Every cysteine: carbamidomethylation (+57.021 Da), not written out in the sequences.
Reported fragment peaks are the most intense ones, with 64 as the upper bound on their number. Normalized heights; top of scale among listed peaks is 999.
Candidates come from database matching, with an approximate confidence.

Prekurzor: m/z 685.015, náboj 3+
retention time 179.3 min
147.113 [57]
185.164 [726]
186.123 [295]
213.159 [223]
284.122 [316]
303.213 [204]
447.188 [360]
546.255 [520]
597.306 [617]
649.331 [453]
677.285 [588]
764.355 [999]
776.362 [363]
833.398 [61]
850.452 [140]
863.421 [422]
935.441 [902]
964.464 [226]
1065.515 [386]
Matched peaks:
m/z 147.113: y1
m/z 649.331: y6
m/z 764.355: y7
m/z 863.421: y8
m/z 964.464: y9
m/z 1065.515: y10
m/z 213.159: b2
m/z 185.164: a2
m/z 284.122: internal-PGE
m/z 447.188: internal-PGEY
m/z 546.255: internal-PGEYV
Putative peptide: LVPGEYVMVTTVDGQSMVK (probable, 90%)
Chemical formula: C90H149N21O29S2; Theoretical neutral mass: 2052.0271 Da; Order not fixed by the main ion series: L1-V2, P3-V9, G14-V18

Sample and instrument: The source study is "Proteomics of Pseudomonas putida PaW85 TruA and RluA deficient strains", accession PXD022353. This one is from Pseudomonas putida KT2440. Sample conditions: strain: PaW85 (KT2440 isogenic); material: whole cells; genotype: rluA deletion; medium: M9 glucose + casamino acids; time: mid-log phase. The protease here was trypsin. Spectra were acquired on LTQ Orbitrap XL.